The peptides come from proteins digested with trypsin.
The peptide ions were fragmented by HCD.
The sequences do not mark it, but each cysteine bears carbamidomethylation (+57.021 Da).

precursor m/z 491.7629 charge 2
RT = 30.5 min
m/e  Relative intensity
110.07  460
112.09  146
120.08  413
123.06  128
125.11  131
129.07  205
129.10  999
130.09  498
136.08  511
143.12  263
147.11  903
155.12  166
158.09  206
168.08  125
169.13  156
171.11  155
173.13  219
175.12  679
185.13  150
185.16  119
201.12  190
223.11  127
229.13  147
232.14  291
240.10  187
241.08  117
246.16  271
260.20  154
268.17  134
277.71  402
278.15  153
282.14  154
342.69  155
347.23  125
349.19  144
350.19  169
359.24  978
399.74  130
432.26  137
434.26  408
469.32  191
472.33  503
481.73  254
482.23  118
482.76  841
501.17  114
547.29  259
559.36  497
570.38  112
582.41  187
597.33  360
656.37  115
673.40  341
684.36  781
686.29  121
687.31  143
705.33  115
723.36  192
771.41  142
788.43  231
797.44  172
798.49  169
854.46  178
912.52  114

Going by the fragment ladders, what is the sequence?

For the precursor at m/z 491.7629 in charge state 2+, the neutral mass is 981.511 Da.

y series (read from the C-terminus; start 19.018, water plus a proton):
y1 147.11: +128.09 = K
y2 260.20: +113.09 = L/I
y3 347.23: +87.03 = S
y4 434.26: +87.03 = S
y5 597.33: +163.07 = Y
y6 684.36: +87.03 = S
y7 797.44: +113.08 = L/I
y8 854.46: +57.02 = G
Whole peptide (MH+) minus the last y ion: 128.06 = Q

Matched peptide: QGLSYSSLK. Calculated mass: 981.513 Da. The steps do not tell L from I, so the letters chosen there are not shown by the ladders.

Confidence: 0.99
Fragment matches: [(129.10, "y1-H2O"), (130.09, "y1-NH3"), (136.08, "Imm-Y"), (147.11, "y1"), (158.09, "a2"), (168.08, "b2-H2O"), (260.20, "y2"), (282.14, "b3-NH3"), (342.69, "y6 2+"), (347.23, "y3"), (434.26, "y4"), (482.76, "precursor-H2O 2+"), (597.33, "y5"), (684.36, "y6"), (705.33, "b7-H2O"), (797.44, "y7"), (854.46, "y8")]